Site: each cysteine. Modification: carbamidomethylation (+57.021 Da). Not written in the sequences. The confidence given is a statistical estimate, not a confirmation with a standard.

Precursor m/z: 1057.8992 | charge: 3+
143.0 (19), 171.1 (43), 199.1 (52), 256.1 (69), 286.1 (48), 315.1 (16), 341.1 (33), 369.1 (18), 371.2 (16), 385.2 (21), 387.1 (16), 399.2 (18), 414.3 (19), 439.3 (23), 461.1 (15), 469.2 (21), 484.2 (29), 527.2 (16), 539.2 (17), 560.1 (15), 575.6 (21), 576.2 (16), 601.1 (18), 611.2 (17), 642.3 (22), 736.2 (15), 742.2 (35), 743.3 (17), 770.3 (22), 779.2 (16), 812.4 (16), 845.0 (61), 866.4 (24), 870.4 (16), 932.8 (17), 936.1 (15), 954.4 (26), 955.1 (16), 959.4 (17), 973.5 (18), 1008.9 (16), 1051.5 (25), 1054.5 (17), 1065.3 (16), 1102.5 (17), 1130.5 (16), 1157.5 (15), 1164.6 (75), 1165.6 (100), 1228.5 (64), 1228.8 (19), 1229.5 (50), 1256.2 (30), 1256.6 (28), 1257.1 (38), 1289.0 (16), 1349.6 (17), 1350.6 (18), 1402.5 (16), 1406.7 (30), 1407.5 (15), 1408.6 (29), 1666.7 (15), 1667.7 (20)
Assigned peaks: 1228.5 = y11 | 736.2 = y14++ | 866.4 = y16++ | 959.4 = y18++ | 1008.9 = y19++ | 1402.5 = y27++ | 199.1 = b2 | 256.1 = b3 | 369.1 = b4 | 484.2 = b5 | 171.1 = a2 | 341.1 = a4
Shortlist:
  VVGIDLGTTNSVVSVMEGGKPIVIANLEGM(ox)R 0.35
Observed mass: 3170.676 Da

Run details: Sample source (organism): Trichodesmium erythraeum IMS101. Sample conditions: strain: IMS101. Digestion was done with trypsin. The measurements were made on Orbitrap Fusion. Fragment tolerance: 0.5 m/z.